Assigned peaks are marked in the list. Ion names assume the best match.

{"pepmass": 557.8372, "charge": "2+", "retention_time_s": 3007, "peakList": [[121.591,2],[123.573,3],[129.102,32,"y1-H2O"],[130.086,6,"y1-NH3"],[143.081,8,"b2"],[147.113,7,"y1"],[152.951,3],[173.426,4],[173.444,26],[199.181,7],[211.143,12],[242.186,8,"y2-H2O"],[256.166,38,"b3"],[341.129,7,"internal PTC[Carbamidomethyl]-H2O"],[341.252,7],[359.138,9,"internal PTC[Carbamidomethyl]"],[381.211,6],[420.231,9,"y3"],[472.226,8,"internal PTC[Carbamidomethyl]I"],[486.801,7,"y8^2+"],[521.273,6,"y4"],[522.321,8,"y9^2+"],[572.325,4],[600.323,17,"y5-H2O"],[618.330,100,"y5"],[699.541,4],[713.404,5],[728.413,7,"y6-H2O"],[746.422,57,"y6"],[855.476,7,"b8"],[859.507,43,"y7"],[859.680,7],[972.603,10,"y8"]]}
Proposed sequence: AAIIKPTC[Carbamidomethyl]IK
Est. probability: 0.99
Alternatives: -
PTMs: carbamidomethylation on C8; Chemical formula: C50H91N13O13S; Theoretical neutral mass: 1113.6580 Da; Error: +1.7 ppm; Bonds covered: 9 of 9; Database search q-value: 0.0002; Source protein: X-linked retinitis pigmentosa GTPase regulator (Rpgr, Q9R0X5); Location: 73-82; Species: Mus musculus; Measured neutral mass: 1113.660 Da; Order taken from the database: none

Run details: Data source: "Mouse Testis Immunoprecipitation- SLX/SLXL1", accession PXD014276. Species of origin: Mus musculus. Immunoprecipitation of SLX/SLXL1 from mouse testis lysate followed by mass spectrometry. Testes from wild type, Slx knockout, Slxl1 knockout and double knockout males were compared to identify interacting proteins. Sample details: material: testis lysate; treatment: SLX/SLXL1 antibody immunoprecipitation. The peptides come from proteins digested with trypsin. How were the ions fragmented? By HCD.